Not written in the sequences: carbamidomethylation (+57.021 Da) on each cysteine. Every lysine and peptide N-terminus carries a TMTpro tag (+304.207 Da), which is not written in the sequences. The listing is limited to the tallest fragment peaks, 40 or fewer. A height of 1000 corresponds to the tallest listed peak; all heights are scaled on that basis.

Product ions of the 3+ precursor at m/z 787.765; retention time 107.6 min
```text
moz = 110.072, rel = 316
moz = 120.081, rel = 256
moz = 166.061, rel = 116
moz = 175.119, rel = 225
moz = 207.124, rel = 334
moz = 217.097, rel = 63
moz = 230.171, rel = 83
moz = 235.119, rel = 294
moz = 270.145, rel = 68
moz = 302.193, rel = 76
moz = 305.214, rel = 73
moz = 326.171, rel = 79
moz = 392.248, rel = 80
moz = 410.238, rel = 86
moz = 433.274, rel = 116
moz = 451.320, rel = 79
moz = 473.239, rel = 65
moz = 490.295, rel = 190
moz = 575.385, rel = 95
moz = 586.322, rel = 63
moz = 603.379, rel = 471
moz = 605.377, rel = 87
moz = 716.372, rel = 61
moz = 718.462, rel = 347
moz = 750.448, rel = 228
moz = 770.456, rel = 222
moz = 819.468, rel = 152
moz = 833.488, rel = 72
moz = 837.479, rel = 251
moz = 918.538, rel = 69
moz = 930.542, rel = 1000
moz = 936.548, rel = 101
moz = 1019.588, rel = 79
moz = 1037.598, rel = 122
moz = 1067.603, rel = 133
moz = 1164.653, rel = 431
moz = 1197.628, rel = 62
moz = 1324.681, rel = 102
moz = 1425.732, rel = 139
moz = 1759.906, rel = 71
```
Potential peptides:
- QGIFSVTCPHPDIFLVAR	0.99
PTMs: only the fixed ones
Molecular formula: C102[13C]7H170N26[15N]2O28S
Theoretical neutral mass: 2360.2636 Da
Intensity explained: 86%
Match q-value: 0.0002
Precursor neutral mass: 2360.273 Da
Stretches of unproven order: F14-A17
Peak annotations:
mz,ion
110.072,Imm-H
120.081,Imm-F
175.119,y1
207.124,PH-CO internal
235.119,PH internal
305.214,intact tag
326.171,PDI internal
433.274,b1
473.239,PDIF internal
490.295,b2
575.385,a3
586.322,PDIFL internal
603.379,b3
605.377,y5
716.372,b10 2+
718.462,y6
750.448,b4
819.468,b5-H2O
833.488,y7
837.479,b5
918.538,b6-H2O
930.542,y8
936.548,b6
1019.588,b7-H2O
1037.598,b7
1067.603,y9
1164.653,y10
1197.628,b8
1324.681,y11
1425.732,y12

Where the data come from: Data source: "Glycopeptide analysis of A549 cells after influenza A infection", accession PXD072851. The sample: organism: Homo sapiens; influenza A virus; strain: A549; material: cells; fraction: F14. The proteins were cleaved with trypsin. Note that fragmentation was by HCD.